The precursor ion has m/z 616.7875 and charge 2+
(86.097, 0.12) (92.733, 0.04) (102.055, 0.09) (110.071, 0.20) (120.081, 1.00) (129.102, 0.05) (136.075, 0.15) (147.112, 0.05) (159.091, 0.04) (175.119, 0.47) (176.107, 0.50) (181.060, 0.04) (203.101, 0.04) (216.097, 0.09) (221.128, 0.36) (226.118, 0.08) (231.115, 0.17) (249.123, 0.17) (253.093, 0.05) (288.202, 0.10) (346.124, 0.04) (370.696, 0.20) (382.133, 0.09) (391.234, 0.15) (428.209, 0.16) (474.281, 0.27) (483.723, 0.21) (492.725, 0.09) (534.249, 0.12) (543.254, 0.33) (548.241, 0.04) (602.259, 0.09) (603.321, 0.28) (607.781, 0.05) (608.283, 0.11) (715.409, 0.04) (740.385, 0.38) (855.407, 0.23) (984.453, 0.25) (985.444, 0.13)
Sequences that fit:
#1 FTEDHEWLR [99%]
Mods: none | Theoretical neutral mass: 1231.5622 Da | Precursor error: -1.4 ppm | Explained intensity: 77% | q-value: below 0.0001 | Measured neutral mass: 1231.560 Da
Annotated peaks: {"imm. F": 120.081, "y(1)": 175.119, "y(5)": 740.385, "a(2)": 221.128, "y(8)^2": 543.254, "y(4)": 603.321, "y(3)": 474.281, "y(7)": 984.453, "y(6)": 855.407, "y(7)-18^2": 483.723, "imm. H": 110.071, "y(5)^2": 370.696, "b(2)": 249.123, "b(2)-18": 231.115, "y(6)^2": 428.209, "y(8)-18^2": 534.249, "imm. L/I": 86.097, "y(2)": 288.202, "y(7)^2": 492.725, "imm. E": 102.055, "internal EDH": 382.133, "parent-18^2": 607.781, "internal DH": 253.093, "imm. W": 159.091, "internal TED": 346.124}

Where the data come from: Digestion was done with trypsin. The mass spectrometer used for acquisition was Q Exactive.